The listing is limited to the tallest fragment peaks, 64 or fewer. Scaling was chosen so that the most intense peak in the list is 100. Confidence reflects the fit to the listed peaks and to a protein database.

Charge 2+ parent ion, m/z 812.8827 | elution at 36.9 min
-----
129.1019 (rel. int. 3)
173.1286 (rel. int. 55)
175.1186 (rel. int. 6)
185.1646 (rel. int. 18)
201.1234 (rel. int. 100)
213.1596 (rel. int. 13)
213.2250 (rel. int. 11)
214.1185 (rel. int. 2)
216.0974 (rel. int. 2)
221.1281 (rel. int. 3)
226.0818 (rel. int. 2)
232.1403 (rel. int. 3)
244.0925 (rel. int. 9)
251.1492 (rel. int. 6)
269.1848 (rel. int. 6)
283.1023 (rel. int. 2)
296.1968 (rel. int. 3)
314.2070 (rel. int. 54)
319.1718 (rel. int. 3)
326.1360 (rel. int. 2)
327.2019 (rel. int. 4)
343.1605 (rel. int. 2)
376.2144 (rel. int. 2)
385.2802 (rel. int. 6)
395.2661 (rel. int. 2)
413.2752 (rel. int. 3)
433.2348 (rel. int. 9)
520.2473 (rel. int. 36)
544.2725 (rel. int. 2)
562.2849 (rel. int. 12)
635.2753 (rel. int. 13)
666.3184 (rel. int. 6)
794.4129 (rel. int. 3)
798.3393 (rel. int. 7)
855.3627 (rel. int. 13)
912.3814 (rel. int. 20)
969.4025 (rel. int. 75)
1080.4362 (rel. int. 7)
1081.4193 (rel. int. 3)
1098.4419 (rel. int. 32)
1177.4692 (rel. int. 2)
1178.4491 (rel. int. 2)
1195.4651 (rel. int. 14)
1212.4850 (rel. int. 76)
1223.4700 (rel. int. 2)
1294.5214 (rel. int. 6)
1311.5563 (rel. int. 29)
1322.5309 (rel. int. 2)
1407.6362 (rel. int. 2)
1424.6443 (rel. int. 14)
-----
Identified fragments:
mz,ion
173.1286,a2+
175.1186,y1+
185.1646,int. VL-CO
201.1234,b2+
213.1596,int. VL
214.1185,int. VN
216.0974,int. NE-CO
226.0818,int. NE-H2O
232.1403,y2+
244.0925,int. NE
296.1968,b3-H2O+
314.2070,b3+
319.1718,y3+
327.2019,int. LVN
343.1605,int. VNE
385.2802,a4+
395.2661,b4-H2O+
413.2752,b4+
520.2473,y5+
635.2753,y6+
798.3393,y7+
855.3627,y8+
912.3814,y9+
969.4025,y10+
1080.4362,y11-H2O+
1081.4193,y11-NH3+
1098.4419,y11+
1195.4651,y12-NH3+
1212.4850,y12+
1294.5214,y13-NH3+
1311.5563,y13+
1424.6443,y14+
Candidate: TVLVNEGGGYDSNSGR
Chance of being right: 99%
Modifications: none
Monoisotopic mass: 1623.7489 Da
Error: +1.2 ppm
Share of listed intensity explained: 89%
Bonds covered: 13 of 15
Source protein: C1q domain-containing protein (DPMN_192709, A0A9D4BFD0)
Organism: Dreissena polymorpha
Neutral mass: 1623.751 Da

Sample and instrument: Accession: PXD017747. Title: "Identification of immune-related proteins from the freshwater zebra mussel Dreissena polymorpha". The origin of the sample is Dreissena polymorpha. Protease used: trypsin. The peptides were measured on Q Exactive HF.